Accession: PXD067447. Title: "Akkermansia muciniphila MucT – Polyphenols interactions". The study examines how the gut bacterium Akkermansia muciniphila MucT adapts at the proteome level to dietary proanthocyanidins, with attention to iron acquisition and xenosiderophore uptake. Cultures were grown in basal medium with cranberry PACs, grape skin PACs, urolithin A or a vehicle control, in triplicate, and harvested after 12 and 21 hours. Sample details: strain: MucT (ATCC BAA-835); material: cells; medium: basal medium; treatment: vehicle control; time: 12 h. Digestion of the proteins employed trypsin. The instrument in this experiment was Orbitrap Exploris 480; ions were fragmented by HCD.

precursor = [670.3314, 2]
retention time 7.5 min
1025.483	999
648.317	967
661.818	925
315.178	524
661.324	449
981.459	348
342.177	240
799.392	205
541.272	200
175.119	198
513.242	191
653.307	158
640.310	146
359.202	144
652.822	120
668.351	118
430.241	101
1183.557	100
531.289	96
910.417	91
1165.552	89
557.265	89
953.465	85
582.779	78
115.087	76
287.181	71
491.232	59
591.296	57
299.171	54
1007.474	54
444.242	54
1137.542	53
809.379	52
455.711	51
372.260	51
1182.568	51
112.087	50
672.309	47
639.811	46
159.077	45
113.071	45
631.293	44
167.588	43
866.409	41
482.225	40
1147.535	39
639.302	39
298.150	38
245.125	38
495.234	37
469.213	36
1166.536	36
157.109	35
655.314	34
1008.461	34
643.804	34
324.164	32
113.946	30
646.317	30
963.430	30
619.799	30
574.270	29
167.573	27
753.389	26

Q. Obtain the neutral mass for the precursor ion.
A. 1338.648 Da, where the mass equals 2 times (m/z − 1.00728).

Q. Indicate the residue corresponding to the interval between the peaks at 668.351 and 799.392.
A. The residue matching the gap of 131.041 is methionine (M), residue mass 131.040.

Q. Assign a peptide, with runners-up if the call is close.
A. TGRPEMHTAPSR
Estimated probability: 99%
Could also be: none close

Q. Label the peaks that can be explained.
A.
  1025.483 y(9)
  661.818 precursor-NH3++
  315.178 b(3)
  661.324 precursor-H2O++
  981.459 b(9)
  342.177 y(3)-NH3
  799.392 y(7)
  541.272 b(5)
  175.119 y(1)
  513.242 y(9)++
  359.202 y(3)
  668.351 y(6)
  430.241 y(4)
  531.289 y(5)
  910.417 b(8)
  1165.552 b(11)
  953.465 a(9)
  582.779 y(10)-NH3++
  287.181 a(3)
  491.232 b(9)++
  591.296 y(10)++
  1007.474 y(9)-H2O
  1137.542 a(11)
  809.379 b(7)
  455.711 b(8)++
  112.087 Imm-R-NH3
  672.309 b(6)
  159.077 b(2)
  482.225 b(9)-H2O++
  1147.535 b(11)-H2O
  298.150 b(3)-NH3
  245.125 y(2)-NH3
  157.109 y(1)-H2O
  1008.461 y(9)-NH3
  963.430 b(9)-H2O
  619.799 y(11)++
  574.270 b(11)-H2O++

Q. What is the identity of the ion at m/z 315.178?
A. What appears at m/z 315.178 is b(3), namely the first 3 residues (TGR), charge 1+.

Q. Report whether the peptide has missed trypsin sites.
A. The peptide contains none.

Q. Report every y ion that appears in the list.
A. y1, y3, y4, y5, y6, y7, y9, y10 and y11.

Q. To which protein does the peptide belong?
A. AsmA-like C-terminal domain-containing protein (Amuc_1639, B2UM15), residues 495 to 506.